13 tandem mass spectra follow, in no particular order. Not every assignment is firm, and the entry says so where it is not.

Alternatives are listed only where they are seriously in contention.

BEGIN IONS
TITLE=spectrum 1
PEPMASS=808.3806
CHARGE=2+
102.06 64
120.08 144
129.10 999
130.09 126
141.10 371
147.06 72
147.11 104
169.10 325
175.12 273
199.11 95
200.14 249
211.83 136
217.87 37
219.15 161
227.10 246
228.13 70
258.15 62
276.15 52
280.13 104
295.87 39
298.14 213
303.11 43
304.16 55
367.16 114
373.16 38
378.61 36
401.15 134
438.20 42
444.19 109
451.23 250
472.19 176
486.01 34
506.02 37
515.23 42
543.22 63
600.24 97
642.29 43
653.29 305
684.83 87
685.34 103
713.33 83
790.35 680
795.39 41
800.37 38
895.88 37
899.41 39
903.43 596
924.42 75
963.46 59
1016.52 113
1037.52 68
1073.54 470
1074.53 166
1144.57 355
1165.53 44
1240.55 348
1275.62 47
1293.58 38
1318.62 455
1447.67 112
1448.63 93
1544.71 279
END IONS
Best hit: APEC[+71.0371]AGIIHSDFER
Certainty: strong
Other possibilities: none
Protein's organism: Bacillus subtilis
What each peak is: E immonium = 102.06, F immonium = 120.08, a2 = 141.10, b2 = 169.10, y1 = 175.12, int PE-28 = 199.11, int PE = 227.10, b3-18 = 280.13, b3 = 298.14, int C[+71.0371]AG = 303.11, y2 = 304.16, int PEC[+71.0371] = 401.15, a4 = 444.19, y3 = 451.23, b4 = 472.19, b5 = 543.22, b6 = 600.24, int PEC[+71.0371]AGI = 642.29, y5 = 653.29, a7 = 685.34, b7 = 713.33, y6 = 790.35, y7 = 903.43, b9 = 963.46, y8 = 1016.52, y9 = 1073.54, y10 = 1144.57, b11 = 1165.53, y11 = 1318.62, y12 = 1447.67, y13 = 1544.71

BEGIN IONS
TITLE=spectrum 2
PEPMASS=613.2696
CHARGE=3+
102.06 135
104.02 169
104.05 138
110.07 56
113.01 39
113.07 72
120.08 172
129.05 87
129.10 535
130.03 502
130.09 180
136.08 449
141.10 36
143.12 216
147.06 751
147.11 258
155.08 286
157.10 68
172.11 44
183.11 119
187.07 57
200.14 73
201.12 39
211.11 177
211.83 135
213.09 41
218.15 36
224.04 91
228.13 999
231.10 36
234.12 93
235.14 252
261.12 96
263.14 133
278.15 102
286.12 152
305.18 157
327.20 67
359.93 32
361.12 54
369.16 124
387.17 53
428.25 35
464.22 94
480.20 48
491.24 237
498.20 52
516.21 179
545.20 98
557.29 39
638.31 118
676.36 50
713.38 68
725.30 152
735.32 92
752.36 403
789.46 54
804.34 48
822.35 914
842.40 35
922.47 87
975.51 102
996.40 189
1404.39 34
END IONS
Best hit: LNVPGMTEC[+71.0371]PSC[+71.0371]GEMK
Certainty: strong
Other possibilities: none
Protein's organism: Bacillus subtilis
What each peak is: E immonium = 102.06, M immonium = 104.05, y1-18 = 129.10, y1-17 = 130.09, y1 = 147.11, a2 = 200.14, b2-17 = 211.11, b2 = 228.13, y2 = 278.15, int PGM = 286.12, b3 = 327.20, int C[+71.0371]GE = 361.12, int PGMT = 387.17, y4 = 464.22, int PGMTE = 516.21, int PSC[+71.0371]GE = 545.20, y6 = 725.30, y7-18 = 804.34, y7 = 822.35, b8 = 842.40, y8 = 996.40

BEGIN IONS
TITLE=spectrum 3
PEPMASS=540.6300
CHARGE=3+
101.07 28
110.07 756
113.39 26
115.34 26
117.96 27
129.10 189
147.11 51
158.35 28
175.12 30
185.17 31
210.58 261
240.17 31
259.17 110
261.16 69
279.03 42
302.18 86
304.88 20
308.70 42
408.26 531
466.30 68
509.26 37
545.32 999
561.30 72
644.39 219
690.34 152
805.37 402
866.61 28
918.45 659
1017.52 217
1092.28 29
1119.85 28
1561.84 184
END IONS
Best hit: GFDAVTVDKIAERAK
Certainty: weak
Other possibilities: none
What each peak is: y1-18 = 129.10, y1 = 147.11, y7^2 = 408.26, b7 = 690.34, b8 = 805.37

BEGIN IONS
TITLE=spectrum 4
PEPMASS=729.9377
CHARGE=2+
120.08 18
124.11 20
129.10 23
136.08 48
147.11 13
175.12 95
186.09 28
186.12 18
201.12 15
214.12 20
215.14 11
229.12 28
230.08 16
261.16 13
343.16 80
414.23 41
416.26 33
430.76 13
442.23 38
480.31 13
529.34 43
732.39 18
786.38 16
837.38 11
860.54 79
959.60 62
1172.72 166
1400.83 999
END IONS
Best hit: KTNGVVSFVPVLAK
Certainty: weak
Other possibilities: none
What each peak is: F immonium = 120.08, y1-18 = 129.10, y1 = 147.11, y2-17 = 201.12, y8^2 = 430.76, y9^2 = 480.31, y8 = 860.54, y9 = 959.60

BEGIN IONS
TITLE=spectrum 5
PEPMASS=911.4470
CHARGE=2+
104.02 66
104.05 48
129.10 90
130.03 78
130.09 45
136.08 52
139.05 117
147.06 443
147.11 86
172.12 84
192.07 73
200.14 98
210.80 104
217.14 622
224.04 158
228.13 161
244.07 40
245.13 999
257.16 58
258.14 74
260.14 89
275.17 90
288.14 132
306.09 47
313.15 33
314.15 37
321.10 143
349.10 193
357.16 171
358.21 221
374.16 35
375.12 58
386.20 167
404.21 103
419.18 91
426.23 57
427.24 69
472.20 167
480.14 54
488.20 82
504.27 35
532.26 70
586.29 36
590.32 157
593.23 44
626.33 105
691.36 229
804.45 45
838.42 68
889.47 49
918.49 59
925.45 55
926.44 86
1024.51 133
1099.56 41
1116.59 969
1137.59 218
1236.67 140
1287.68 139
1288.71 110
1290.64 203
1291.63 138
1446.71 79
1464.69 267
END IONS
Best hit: MLIC[+71.0371]C[+71.0371]PTNITSVEQK
Certainty: strong
Other possibilities: none
Protein's organism: Bacillus subtilis
What each peak is: M immonium = 104.05, y1-18 = 129.10, y1-17 = 130.09, y1 = 147.11, int NI-28 = 200.14, a2 = 217.14, int NI = 228.13, b2 = 245.13, y2-18 = 257.16, y2-17 = 258.14, int IC[+71.0371]-28 = 260.14, y2 = 275.17, int IC[+71.0371] = 288.14, int PTN = 313.15, int C[+71.0371]C[+71.0371]-28 = 321.10, int C[+71.0371]C[+71.0371] = 349.10, b3 = 358.21, y3-18 = 386.20, y3 = 404.21, int PTNI = 426.23, a4 = 504.27, b4 = 532.26, y5 = 590.32, y6 = 691.36, y7 = 804.45, y8 = 918.49, y10-17 = 1099.56, y10 = 1116.59, y11 = 1290.64, y12 = 1464.69

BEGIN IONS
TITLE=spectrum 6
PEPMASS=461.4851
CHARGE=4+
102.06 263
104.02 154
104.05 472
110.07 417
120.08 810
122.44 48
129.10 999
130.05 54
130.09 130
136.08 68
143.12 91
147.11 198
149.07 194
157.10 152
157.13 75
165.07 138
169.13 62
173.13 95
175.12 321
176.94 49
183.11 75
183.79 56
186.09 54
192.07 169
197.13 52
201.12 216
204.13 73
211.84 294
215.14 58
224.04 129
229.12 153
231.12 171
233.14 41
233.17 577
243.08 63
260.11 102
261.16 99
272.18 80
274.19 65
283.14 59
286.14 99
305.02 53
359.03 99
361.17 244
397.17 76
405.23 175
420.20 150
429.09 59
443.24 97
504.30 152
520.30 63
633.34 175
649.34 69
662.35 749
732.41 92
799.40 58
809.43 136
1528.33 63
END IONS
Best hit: MQGVEIGDKH(+15.99)VEVMVR
Certainty: weak
Other possibilities: M(+15.99)QGVEIGDKHVEVMVR, very weak; MQGVEIGDKHVEVM(+15.99)VR, very weak
The site of the modification is ambiguous.
Protein's organism: Bacillus subtilis
What each peak is for the leading candidate: E immonium = 102.06, M immonium = 104.05, H immonium = 110.07, y1 = 175.12, b2-17 = 243.08, b2 = 260.11, y2 = 274.19, int GVE = 286.14, y3 = 405.23, y7^2 = 443.24, y4 = 504.30, y5 = 633.34, y6 = 732.41

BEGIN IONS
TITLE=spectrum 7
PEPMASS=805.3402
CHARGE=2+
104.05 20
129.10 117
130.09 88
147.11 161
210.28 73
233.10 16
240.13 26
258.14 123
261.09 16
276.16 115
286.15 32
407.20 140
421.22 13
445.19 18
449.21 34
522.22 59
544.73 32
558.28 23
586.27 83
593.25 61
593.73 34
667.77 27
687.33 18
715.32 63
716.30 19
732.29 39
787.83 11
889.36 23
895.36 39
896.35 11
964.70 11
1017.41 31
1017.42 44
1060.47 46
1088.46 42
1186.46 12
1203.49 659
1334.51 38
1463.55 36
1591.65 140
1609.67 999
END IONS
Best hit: REYHEC[+71.0371]QADMEK
Certainty: strong
Other possibilities: none
Protein's organism: Bacillus subtilis
What each peak is: M immonium = 104.05, y1-18 = 129.10, y1-17 = 130.09, y1 = 147.11, y2-18 = 258.14, int ME = 261.09, y2 = 276.16, b2 = 286.15, y3 = 407.20, a3 = 421.22, b6^2 = 445.19, b3 = 449.21, y4 = 522.22, b8^2 = 544.73, a4 = 558.28, b4 = 586.27, y5 = 593.25, b9-17^2 = 593.73, b10^2 = 667.77, b5 = 715.32, b11^2 = 732.29, b6 = 889.36, y7 = 895.36, b7 = 1017.42, a8 = 1060.47, b8 = 1088.46, b9-17 = 1186.46, b9 = 1203.49, b10 = 1334.51, b11 = 1463.55, p = 1609.67

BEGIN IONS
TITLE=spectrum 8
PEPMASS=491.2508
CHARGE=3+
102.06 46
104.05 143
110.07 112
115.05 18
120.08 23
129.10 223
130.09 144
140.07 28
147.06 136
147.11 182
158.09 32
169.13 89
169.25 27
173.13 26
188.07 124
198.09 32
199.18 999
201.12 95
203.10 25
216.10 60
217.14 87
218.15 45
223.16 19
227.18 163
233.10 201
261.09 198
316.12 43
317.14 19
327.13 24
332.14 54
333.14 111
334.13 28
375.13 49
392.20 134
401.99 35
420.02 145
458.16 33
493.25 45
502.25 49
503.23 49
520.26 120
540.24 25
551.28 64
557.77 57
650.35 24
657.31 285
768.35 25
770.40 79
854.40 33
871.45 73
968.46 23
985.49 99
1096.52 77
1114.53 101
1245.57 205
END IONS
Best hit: LIMENTLHQC[+71.0371]AK
Certainty: strong
Other possibilities: none
Protein's organism: Bacillus subtilis
What each peak is: E immonium = 102.06, M immonium = 104.05, H immonium = 110.07, y1-18 = 129.10, y1-17 = 130.09, y1 = 147.11, int NT-18 = 198.09, a2 = 199.18, y2-17 = 201.12, int NT = 216.10, y2 = 218.15, b2 = 227.18, int ME-28 = 233.10, int ME = 261.09, y3 = 392.20, y8^2 = 493.25, y4-18 = 502.25, y4-17 = 503.23, y4 = 520.26, y9^2 = 557.77, y5 = 657.31, y6 = 770.40, y7 = 871.45, y8-17 = 968.46, y8 = 985.49, y9-18 = 1096.52, y9 = 1114.53, y10 = 1245.57

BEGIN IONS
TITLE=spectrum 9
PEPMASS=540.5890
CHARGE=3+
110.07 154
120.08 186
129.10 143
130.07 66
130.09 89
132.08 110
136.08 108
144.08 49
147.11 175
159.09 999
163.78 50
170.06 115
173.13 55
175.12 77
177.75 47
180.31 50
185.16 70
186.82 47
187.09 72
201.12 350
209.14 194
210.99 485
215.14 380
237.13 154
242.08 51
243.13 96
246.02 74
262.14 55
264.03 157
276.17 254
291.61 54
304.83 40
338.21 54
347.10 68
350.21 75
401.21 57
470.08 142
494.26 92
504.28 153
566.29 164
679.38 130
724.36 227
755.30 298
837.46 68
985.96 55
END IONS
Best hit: HVISELWGC[+71.0371]DFDK
Certainty: strong
Other possibilities: none
Protein's organism: Bacillus subtilis
What each peak is: H immonium = 110.07, F immonium = 120.08, y1-18 = 129.10, y1-17 = 130.09, y1 = 147.11, W immonium = 159.09, int IS-28 = 173.13, int IS = 201.12, a2 = 209.14, int EL-28 = 215.14, b2 = 237.13, int EL = 243.13, y2 = 262.14, int GC[+71.0371]D = 347.10, b3 = 350.21, b5 = 566.29, b6 = 679.38, y6 = 755.30

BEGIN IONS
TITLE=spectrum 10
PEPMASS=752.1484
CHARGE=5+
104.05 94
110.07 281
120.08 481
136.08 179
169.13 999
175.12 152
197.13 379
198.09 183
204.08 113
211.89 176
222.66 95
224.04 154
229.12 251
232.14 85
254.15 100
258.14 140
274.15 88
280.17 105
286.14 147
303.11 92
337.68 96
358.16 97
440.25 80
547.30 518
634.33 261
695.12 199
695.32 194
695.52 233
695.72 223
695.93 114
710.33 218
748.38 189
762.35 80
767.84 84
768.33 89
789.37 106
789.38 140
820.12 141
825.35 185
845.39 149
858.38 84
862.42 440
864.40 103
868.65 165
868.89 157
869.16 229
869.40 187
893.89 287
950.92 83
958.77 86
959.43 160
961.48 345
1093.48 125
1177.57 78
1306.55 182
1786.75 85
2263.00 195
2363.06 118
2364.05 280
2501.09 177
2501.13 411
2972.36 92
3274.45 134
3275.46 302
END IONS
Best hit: DGIPVGC[+71.0371]AVEMIHTYSLIHDDLPC[+71.0371]MDDDDLRR
Certainty: strong
Other possibilities: none
Protein's organism: Bacillus subtilis
What each peak is: M immonium = 104.05, H immonium = 110.07, Y immonium = 136.08, y1 = 175.12, y3^2 = 222.66, int PVG = 254.15, a3 = 258.14, y4^2 = 280.17, b3 = 286.14, int GC[+71.0371]A = 303.11, y5^2 = 337.68, y29^5 = 695.12, b7-18 = 695.32, y11^2 = 710.33, y12^2 = 767.84, y12^2 iso1 = 768.33, y6 = 789.38, y13^2 = 825.35, y14^2 = 893.89, y23^3 = 958.77, y10 = 1306.55, y14 = 1786.75, y18 = 2263.00, y19 = 2364.05, y20 = 2501.13, y27 = 3275.46

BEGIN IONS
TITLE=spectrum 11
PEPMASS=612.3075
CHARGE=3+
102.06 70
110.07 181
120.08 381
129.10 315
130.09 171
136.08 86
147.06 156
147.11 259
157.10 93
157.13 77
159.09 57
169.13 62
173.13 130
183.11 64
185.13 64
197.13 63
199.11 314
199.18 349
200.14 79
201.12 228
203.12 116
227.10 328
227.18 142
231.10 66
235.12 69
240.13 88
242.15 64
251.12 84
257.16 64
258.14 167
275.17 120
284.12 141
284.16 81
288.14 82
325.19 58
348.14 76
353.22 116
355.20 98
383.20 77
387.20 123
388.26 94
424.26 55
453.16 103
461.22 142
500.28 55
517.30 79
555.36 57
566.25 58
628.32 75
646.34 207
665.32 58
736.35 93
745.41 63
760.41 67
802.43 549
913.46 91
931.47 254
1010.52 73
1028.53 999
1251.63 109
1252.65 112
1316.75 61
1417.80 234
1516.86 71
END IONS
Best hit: FMC[+71.0371]LVAAPEGVEELQK
Certainty: strong
Other possibilities: none
Protein's organism: Bacillus subtilis
What each peak is: E immonium = 102.06, F immonium = 120.08, y1-18 = 129.10, y1-17 = 130.09, y1 = 147.11, int GV = 157.10, int PE-28 = 199.11, int PE = 227.10, int AAP = 240.13, int LQ = 242.15, a2 = 251.12, y2-18 = 257.16, y2-17 = 258.14, y2 = 275.17, int PEG = 284.12, int C[+71.0371]L = 288.14, int C[+71.0371]LV = 387.20, y3 = 388.26, b3 = 453.16, y4 = 517.30, b4 = 566.25, y5 = 646.34, b5 = 665.32, b6 = 736.35, y6 = 745.41, y7 = 802.43, y8-18 = 913.46, y8 = 931.47, y9-18 = 1010.52, y9 = 1028.53, y12-17 = 1252.65

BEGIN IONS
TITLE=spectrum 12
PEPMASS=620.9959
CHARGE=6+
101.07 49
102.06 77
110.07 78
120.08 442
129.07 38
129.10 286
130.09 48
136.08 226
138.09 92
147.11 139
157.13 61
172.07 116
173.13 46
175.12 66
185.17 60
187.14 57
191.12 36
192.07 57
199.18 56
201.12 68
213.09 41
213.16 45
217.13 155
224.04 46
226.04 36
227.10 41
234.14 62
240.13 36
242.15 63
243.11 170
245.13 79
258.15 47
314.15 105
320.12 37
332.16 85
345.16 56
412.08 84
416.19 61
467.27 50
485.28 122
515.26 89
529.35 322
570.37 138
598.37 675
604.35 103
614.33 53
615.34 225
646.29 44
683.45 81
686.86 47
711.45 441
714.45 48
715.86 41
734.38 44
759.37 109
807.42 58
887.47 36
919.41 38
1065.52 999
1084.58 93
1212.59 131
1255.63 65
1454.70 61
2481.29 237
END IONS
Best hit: RNITILPFSAENIKPGMTVIAGNAFPDTHPEIEK
Certainty: weak
Other possibilities: none
What each peak is: int AG-28 = 101.07, E immonium = 102.06, H immonium = 110.07, F immonium = 120.08, int AG = 129.07, y1-18 = 129.10, y1-17 = 130.09, y1 = 147.11, int GN = 172.07, int TV-28 = 173.13, int VI-28 = 185.17, int TV = 201.12, int PD = 213.09, int VI = 213.16, int PF-28 = 217.13, int PE = 227.10, b4-18^2 = 234.14, int IAG = 242.15, int AGN = 243.11, int PF = 245.13, y2-18 = 258.15, int AGNA = 314.15, int PFS = 332.16, b4-18 = 467.27, b4 = 485.28, a5 = 570.37, b5 = 598.37, y5 = 615.34, int PFSAEN = 646.29, a6 = 683.45, b6 = 711.45, y6-18 = 734.38, y9 = 1065.52, y10 = 1212.59, y13 = 1454.70

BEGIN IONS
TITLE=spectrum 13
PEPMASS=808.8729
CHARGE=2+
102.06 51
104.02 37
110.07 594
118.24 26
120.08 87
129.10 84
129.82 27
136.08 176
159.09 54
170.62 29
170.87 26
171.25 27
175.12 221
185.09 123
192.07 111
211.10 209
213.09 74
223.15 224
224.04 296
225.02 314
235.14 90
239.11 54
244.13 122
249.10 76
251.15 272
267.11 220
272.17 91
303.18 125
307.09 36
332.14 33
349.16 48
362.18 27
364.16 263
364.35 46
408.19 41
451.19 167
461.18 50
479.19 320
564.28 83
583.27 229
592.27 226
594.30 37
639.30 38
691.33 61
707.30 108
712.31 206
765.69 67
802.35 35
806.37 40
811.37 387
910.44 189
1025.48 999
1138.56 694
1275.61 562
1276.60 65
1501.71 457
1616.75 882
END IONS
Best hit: DPEHIDVVEAYC[+71.0371]R
Certainty: strong
Other possibilities: none
Protein's organism: Bacillus subtilis
What each peak is: E immonium = 102.06, H immonium = 110.07, Y immonium = 136.08, y1 = 175.12, a2 = 185.09, b2 = 213.09, int HI-28 = 223.15, int EH-28 = 239.11, int EH-18 = 249.10, int HI = 251.15, int EH = 267.11, y2-17 = 332.14, y2 = 349.16, int PEH = 364.16, a4 = 451.19, b4-18 = 461.18, b4 = 479.19, a5 = 564.28, y4 = 583.27, b5 = 592.27, b6 = 707.30, y5 = 712.31, b7 = 806.37, y6 = 811.37, y7 = 910.44, y8 = 1025.48, y9 = 1138.56, y10 = 1275.61, y12 = 1501.71, p = 1616.75

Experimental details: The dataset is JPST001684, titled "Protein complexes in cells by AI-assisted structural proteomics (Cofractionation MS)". Species: Bacillus subtilis subsp. subtilis str. 168. The peptides result from digestion with trypsin. Tandem mass spectra were obtained on Q Exactive.